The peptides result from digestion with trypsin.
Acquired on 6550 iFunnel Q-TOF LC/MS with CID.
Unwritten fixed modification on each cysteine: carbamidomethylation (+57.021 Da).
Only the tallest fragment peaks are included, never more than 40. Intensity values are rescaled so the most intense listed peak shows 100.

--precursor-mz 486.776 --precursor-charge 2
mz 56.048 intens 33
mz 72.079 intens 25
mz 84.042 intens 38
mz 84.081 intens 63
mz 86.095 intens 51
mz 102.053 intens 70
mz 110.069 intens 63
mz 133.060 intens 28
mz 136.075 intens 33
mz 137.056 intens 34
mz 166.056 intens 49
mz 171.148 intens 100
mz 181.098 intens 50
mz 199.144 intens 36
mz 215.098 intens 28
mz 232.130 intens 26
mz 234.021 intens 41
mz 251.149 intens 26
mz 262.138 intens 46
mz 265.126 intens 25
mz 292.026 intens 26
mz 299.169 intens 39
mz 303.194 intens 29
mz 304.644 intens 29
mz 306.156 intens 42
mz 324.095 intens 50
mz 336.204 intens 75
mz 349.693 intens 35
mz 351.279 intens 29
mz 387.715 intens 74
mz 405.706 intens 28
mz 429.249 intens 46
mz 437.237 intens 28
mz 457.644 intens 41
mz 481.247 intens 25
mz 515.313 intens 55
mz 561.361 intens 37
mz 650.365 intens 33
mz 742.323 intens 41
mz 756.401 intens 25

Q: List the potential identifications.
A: VVHIYVDK [85%]

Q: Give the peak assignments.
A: y2 (262.138), y6++ (387.715), y7++ (437.237), b2 (199.144), b3 (336.204), y6-H2O (756.401), a2 (171.148), imm(V) (72.079), imm(K-NH3) (84.081), imm(L/I) (86.095), imm(H) (110.069), imm(Y) (136.075)

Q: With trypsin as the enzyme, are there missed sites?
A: No missed sites.

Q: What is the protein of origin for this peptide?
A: RNA-binding protein 39 (L484_016527, W9QGD1, Morus notabilis), residues 519 to 526.

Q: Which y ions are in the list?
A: y2, y6 and y7.